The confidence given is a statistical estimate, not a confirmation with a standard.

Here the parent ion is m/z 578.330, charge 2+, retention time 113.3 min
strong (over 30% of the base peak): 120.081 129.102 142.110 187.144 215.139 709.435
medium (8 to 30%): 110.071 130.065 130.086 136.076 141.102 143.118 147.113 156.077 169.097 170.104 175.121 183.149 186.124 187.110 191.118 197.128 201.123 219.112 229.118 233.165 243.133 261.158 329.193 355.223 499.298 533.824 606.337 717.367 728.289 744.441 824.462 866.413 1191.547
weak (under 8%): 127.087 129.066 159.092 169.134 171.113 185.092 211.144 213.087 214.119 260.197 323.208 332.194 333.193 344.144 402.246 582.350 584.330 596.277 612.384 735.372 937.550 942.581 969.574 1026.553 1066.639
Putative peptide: AFIDPLGLPGR
Reliability: near certain, 99%
PTMs: none | Chemical formula: C54H86N14O14 | Calculated monoisotopic mass: 1154.6448 Da | Share of listed intensity explained: 30% | Backbone bonds with an ion: 7 of 10 | Observed mass: 1154.645 Da
Matched peaks: immonium F at 120.08, y1 at 175.12, a2 at 191.12, b2 at 219.11, y3 at 329.19, b3 at 332.19, y7++ at 355.22, y5 at 499.30, y6 at 612.38, y7 at 709.44, y8 at 824.46, y9 at 937.55

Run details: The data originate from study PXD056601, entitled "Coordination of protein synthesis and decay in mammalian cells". This one is from Mus musculus. Proteolytic enzyme: trypsin. The spectra come from Orbitrap Exploris 480, and fragmentation was by HCD.